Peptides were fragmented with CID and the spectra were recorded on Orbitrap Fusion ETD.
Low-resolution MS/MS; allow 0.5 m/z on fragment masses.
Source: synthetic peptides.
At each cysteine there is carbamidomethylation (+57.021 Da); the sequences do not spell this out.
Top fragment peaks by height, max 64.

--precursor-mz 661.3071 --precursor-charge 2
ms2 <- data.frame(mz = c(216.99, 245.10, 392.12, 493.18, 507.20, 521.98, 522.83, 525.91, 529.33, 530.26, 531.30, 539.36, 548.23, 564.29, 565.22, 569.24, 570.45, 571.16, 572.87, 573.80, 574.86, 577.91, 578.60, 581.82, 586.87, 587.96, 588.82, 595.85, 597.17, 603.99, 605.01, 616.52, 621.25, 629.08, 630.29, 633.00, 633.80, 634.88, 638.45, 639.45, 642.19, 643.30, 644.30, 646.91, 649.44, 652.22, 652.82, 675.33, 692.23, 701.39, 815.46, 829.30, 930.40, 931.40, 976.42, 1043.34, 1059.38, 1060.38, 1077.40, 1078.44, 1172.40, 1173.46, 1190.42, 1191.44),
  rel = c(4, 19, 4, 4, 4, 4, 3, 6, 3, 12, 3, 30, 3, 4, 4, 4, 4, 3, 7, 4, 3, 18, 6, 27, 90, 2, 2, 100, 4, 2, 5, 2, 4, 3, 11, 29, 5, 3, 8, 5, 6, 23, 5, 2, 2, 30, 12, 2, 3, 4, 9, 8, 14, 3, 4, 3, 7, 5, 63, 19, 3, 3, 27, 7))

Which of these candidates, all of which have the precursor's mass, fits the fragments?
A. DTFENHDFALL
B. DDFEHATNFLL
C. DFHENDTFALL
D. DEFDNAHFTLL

(D)
Compare the matched b and y ions: 10 for A, 11 for B, 11 for C and 17 for D.

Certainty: 99%
What each peak is: 216.99 a2; 245.10 y2 or b2; 392.12 b3; 493.18 y4; 507.20 b4; 530.26 y9-H2O++ or b9-H2O++; 539.36 y9++ or b9++; 586.87 b10-H2O++; 595.85 b10++; 621.25 b5; 630.29 y5; 652.22 precursor-H2O++; 692.23 b6; 701.39 y6; 815.46 y7; 829.30 b7; 930.40 y8; 931.40 y8 13C; 976.42 b8; 1077.40 y9 or b9; 1172.40 b10-H2O; 1190.42 b10; 1191.44 b10 13C